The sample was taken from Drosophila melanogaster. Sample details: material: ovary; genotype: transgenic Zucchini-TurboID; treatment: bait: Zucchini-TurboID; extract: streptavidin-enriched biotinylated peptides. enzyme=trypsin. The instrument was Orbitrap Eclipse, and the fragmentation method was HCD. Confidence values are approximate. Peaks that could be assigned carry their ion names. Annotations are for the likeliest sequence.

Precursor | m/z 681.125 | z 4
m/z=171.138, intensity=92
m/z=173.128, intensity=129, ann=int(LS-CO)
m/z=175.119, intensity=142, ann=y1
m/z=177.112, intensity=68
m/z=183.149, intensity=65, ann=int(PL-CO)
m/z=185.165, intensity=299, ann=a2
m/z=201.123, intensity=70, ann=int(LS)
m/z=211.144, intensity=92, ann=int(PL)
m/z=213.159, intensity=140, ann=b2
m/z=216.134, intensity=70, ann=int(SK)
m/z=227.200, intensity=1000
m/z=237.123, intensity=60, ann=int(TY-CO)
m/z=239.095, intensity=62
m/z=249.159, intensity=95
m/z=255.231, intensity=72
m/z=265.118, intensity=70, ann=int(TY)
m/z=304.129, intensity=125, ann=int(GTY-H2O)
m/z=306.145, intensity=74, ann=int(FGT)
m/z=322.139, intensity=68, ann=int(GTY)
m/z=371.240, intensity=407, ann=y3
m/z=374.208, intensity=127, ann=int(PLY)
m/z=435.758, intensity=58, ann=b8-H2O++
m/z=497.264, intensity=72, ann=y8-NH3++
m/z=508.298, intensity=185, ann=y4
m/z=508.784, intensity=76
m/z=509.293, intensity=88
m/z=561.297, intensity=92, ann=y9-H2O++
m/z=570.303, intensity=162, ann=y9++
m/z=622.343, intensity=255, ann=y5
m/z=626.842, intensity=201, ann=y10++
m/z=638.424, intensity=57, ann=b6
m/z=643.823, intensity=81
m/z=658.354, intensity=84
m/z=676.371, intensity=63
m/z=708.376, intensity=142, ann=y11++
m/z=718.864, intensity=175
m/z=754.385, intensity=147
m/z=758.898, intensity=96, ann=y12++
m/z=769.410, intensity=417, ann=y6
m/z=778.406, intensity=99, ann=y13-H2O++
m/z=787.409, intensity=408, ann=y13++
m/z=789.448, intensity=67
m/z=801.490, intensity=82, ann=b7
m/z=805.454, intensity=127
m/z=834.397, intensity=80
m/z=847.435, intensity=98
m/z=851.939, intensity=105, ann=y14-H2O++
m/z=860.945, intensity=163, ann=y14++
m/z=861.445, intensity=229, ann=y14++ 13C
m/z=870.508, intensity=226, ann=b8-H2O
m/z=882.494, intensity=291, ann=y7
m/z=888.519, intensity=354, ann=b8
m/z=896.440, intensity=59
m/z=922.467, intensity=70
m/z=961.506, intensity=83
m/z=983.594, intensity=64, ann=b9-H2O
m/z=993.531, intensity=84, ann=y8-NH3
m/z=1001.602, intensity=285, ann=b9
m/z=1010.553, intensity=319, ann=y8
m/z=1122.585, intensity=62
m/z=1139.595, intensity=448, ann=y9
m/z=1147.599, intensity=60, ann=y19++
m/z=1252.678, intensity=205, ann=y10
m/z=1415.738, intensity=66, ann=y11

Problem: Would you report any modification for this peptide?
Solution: Modifications to report: none.

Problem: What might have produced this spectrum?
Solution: VLSKPLYSLFGTYLEQLFNHPVR [firm, 99%]